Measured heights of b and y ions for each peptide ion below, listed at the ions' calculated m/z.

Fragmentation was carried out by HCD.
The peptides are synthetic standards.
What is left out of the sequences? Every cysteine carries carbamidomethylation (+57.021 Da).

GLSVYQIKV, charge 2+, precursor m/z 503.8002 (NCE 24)
118.086  6 <y1>
171.113  41 <b2>
246.181  22 <y2>
258.145  18 <b3>
325.697  3 <y5++>
357.213  4 <b4>
359.265  8 <y3>
375.231  1 <y6++>
418.747  13 <y7++>
445.261  3 <b8++>
475.289  2 <y8++>
487.324  9 <y4>
520.277  2 <b5>
648.335  3 <b6>
650.387  69 <y5>
749.456  22 <y6>
761.419  8 <b7>
836.488  100 <y7>
889.514  2 <b8>

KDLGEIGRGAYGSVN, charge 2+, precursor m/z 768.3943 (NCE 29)
133.061  100 <y1>
232.129  17 <y2>
244.129  42 <b2>
357.213  17 <b3>
543.277  25 <b5>
580.807  25 <b11++>
609.317  17 <b12++>
652.833  75 <b13++>
656.361  17 <b6>
702.367  92 <b14++>
880.427  33 <y9>
993.511  33 <y10>
997.543  17 <b10>
1122.554  17 <y11>
1160.606  17 <b11>
1179.575  42 <y12>
1292.659  25 <y13>
1304.659  17 <b13>
1407.686  25 <y14>

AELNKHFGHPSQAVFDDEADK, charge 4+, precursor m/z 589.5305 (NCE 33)
147.113  12 <y1>
201.087  20 <b2>
262.140  20 <y2>
314.171  3 <b3>
333.177  24 <y3>
347.188  1 <b6++>
406.872  4 <b11+++>
420.175  9 <y7++>
428.214  3 <b4>
449.558  15 <b12+++>
462.219  17 <y4>
473.237  9 <b13+++>
517.762  23 <b9++>
566.288  5 <b10++>
577.246  34 <y5>
609.804  28 <b11++>
661.299  3 <y12++>
673.834  47 <b12++>
692.273  56 <y6>
709.352  100 <b13++>
719.012  2 <y19+++>
758.886  24 <b14++>
839.342  87 <y7>
897.458  2 <b8>
900.403  2 <y16++>
938.410  11 <y8>
1009.447  6 <y9>
1034.517  12 <b9>
1224.538  1 <y11>

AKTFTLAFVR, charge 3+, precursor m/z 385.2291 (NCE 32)
175.119  50 <y1>
200.139  10 <b2>
211.132  3 <y3++>
246.650  1 <y4++>
274.187  33 <y2>
301.187  6 <b3>
421.256  73 <y3>
448.255  3 <b4>
492.293  100 <y4>
549.303  9 <b5>
605.377  16 <y5>
662.387  3 <b6>
706.425  2 <y6>

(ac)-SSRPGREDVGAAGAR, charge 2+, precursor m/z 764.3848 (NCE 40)
175.119  82 <y1>
246.156  4 <y2>
303.178  7 <y3>
373.183  56 <b3>
374.215  7 <y4>
464.218  32 <b8++>
502.273  13 <y6>
527.257  7 <b5>
578.297  16 <y12++>
601.342  100 <y7>
641.810  5 <b13++>
677.329  13 <b14++>
683.358  9 <b6>
716.369  24 <y8>
845.411  15 <y9>
927.428  8 <b8>
1155.587  12 <y12>

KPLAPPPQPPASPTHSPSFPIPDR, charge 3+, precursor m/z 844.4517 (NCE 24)
410.276  50 <b4>
802.433  38 <b16++>
829.493  25 <b8>
851.931  38 <y16++>
928.489  38 <y8>
1013.013  25 <y19++>
1015.521  12 <y9>
1061.539  100 <y20++>

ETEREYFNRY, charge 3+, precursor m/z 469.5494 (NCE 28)
182.081  4 <y1>
231.098  3 <b2>
300.150  6 <y4++>
338.182  6 <y2>
381.682  3 <y5++>
452.225  64 <y3>
516.241  2 <b4>
524.254  19 <y7++>
588.775  29 <y8++>
599.294  100 <y4>
639.299  20 <y9++>
645.284  2 <b5>
762.357  16 <y5>
808.347  1 <b6>
891.400  2 <y6>

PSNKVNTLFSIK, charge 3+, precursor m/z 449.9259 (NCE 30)
147.113  98 <y1>
185.092  16 <b2>
214.119  2 <b4++>
260.197  33 <y2>
263.653  13 <b5++>
299.135  14 <b3>
320.674  6 <b6++>
347.229  55 <y3>
371.198  10 <b7++>
427.230  33 <b4>
427.740  8 <b8++>
494.297  100 <y4>
525.321  22 <y9++>
526.298  18 <b5>
544.790  6 <b10++>
582.343  15 <y10++>
607.381  41 <y5>
625.859  73 <y11++>
640.341  6 <b6>
708.429  75 <y6>
741.389  10 <b7>
822.472  60 <y7>
854.473  6 <b8>
921.540  46 <y8>
1049.635  3 <y9>
1088.573  9 <b10>

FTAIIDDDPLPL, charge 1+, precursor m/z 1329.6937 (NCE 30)
229.155  100 <y2>
249.123  11 <b2>
320.160  35 <b3>
433.245  52 <b4>
439.292  10 <y4>
546.329  16 <b5>
891.409  16 <b8>
988.462  9 <b9>

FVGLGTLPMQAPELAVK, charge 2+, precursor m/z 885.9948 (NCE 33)
147.113  11 <y1>
246.181  7 <y2>
247.144  21 <b2>
304.166  43 <b3>
317.218  11 <y3>
417.250  6 <b4>
430.302  6 <y4>
474.271  4 <b5>
542.297  8 <y10++>
575.319  7 <b6>
598.839  4 <y11++>
656.398  49 <y6>
688.403  5 <b7>
727.435  16 <y7>
812.461  3 <y16++>
855.493  7 <y8>
986.534  5 <y9>
1083.587  100 <y10>
1196.671  11 <y11>
1297.718  5 <y12>
1354.740  16 <y13>
1524.845  4 <y15>

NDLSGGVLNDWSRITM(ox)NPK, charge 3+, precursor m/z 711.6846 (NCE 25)
230.077  25 <b2>
244.166  2 <y2>
343.161  22 <b3>
430.193  5 <b4>
574.798  2 <y9++>
689.333  5 <y11++>
745.875  16 <y12++>
795.409  4 <y13++>
823.920  11 <y14++>
852.430  47 <y15++>
895.946  100 <y16++>
952.488  28 <y17++>
1010.002  3 <y18++>

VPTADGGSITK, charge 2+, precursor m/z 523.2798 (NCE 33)
147.113  12 <y1>
197.128  11 <b2>
248.160  14 <y2>
298.176  3 <b3>
361.245  3 <y3>
369.213  1 <b4>
448.277  2 <y4>
473.746  100 <y10++>
484.240  1 <b5>
505.298  2 <y5>
562.320  21 <y6>
677.346  29 <y7>
685.315  3 <b8>
748.384  50 <y8>
849.431  68 <y9>
946.484  16 <y10>

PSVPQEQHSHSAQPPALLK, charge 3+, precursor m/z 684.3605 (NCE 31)
147.113  8 <y1>
185.092  40 <b2>
260.197  7 <y2>
284.160  16 <b3>
373.281  4 <y3>
531.309  2 <y10++>
541.371  5 <y5>
564.265  1 <b10++>
574.825  1 <y11++>
607.781  1 <b11++>
638.424  42 <y6>
643.354  2 <y12++>
707.329  9 <b13++>
755.855  5 <b14++>
766.482  3 <y7>
771.905  5 <y14++>
804.382  1 <b15++>
835.934  4 <y15++>
837.519  4 <y8>
839.900  4 <b16++>
884.460  100 <y16++>
896.442  2 <b17++>
903.432  1 <b8>
924.551  7 <y9>
933.995  7 <y17++>
977.511  9 <y18++>
1061.610  3 <y10>
1148.642  3 <y11>
1285.701  2 <y12>
1413.651  2 <b13>